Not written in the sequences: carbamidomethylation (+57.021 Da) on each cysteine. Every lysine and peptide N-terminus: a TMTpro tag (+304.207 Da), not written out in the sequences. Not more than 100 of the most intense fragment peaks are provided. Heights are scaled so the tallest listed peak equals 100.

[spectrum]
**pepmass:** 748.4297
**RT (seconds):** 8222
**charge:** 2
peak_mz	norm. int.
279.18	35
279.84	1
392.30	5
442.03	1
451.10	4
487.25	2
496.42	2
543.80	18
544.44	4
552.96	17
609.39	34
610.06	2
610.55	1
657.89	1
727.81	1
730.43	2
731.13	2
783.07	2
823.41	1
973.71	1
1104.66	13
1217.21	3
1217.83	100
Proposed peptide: ALQLCTLLPY
Reliability: good
Molecular formula: C63[13C]7H115N13[15N]2O18S | Precursor error: +0.5 ppm | Matched intensity: 61% | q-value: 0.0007 | Observed mass: 1494.845 Da | Specificity: one end was not made by the enzyme | Order not shown by the fragments: A1-L7, P9-Y10
Labelled peaks:
1217.83: b8
279.18: y2
1104.66: b7
392.30: y3

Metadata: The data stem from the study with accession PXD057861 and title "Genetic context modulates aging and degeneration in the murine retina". Material from Mus musculus was analysed. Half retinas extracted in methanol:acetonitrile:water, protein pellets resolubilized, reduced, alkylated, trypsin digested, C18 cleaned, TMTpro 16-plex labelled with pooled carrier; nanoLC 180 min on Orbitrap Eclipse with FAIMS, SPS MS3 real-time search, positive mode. Conditions of this sample: material: retina; mixed conditions: nine mouse strains at 4, 12 and 18 months, both sexes, plus pooled carrier channel. Proteolysis was carried out with trypsin. Fragment spectra were generated by CID and measured on Orbitrap Eclipse. Fragment tolerance: 0.5 m/z.